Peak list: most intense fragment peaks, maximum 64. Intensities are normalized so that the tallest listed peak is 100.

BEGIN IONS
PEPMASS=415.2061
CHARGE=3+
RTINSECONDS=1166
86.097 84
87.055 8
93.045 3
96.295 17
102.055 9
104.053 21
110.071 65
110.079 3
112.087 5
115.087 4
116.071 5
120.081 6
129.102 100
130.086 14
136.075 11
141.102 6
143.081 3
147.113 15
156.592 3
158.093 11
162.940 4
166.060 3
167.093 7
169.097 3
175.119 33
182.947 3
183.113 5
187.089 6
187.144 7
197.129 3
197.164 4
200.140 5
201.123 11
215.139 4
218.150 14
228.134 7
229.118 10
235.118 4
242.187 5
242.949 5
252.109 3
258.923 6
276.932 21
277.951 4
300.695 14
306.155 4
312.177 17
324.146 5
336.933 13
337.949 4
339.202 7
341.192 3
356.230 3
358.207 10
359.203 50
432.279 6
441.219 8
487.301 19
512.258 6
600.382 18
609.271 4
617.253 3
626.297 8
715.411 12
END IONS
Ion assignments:
175.119: y1
312.177: y2
156.592: y2++
441.219: y3
512.258: y4
626.297: y5
242.187: b2
356.230: b3
158.093: y1-NH3
609.271: y5-NH3
339.202: b3-NH3
86.097: immonium L/I
87.055: immonium N
102.055: immonium E
104.053: immonium M
110.071: immonium H
112.087: immonium R-NH3
ID: KLNMMNAEHR
Conf.: firm, 99%
Competing matches: -
Calculated monoisotopic mass: 1242.5961 Da | Error: +0.3 ppm | Cleavages seen: 7 of 9 | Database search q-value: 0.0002 | Observed mass: 1242.596 Da

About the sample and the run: The sample originates from Escherichia coli. Protease for the digest: trypsin. Instrument: Q Exactive; fragmentation: HCD.